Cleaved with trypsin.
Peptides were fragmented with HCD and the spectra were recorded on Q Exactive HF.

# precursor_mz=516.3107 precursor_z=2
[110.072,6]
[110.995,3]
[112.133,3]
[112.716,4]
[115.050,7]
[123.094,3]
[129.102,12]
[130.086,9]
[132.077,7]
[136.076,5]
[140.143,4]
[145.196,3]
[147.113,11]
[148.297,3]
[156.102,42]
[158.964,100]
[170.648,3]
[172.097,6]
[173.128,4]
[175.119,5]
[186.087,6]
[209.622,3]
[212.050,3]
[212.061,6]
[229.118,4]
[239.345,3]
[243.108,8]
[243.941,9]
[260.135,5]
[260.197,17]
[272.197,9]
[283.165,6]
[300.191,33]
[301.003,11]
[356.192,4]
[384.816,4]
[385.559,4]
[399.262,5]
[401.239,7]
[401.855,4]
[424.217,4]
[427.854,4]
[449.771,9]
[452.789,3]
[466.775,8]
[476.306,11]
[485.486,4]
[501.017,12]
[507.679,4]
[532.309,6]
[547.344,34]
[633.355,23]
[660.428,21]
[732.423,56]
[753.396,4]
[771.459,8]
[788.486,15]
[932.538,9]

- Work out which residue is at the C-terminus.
  Lysine, written K.

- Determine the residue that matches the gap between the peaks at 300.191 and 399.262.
  Delta = 99.071; match: valine (V) (residue mass 99.068).

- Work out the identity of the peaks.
  147.113 = y1 +K, 260.197 = y2 +L, 532.309 = y5 +GNT, 633.355 = y6 +T, 732.423 = y7 +V, 932.538 = y8 +K(+72.02), 466.775 = y8^2, 300.191 = b2 +VK(+72.02), 399.262 = b3 +V, 129.102 = y1-H2O, 130.086 = y1-NH3, 283.165 = b2-NH3, 272.197 = a2, 401.239 = internal K(+72.02)VT

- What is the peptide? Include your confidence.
  VK(+72.02)VTGNTLK (very likely)

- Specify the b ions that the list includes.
  b2 and b3.

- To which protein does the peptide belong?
  Filamin-A-like (LOC127748703, A0A9C6TZL0, Frankliniella occidentalis), residues 242 to 250.

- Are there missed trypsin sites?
  It has none.

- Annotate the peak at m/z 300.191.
  What appears at m/z 300.191 is b2, namely the first 2 residues (VK), charge 1+.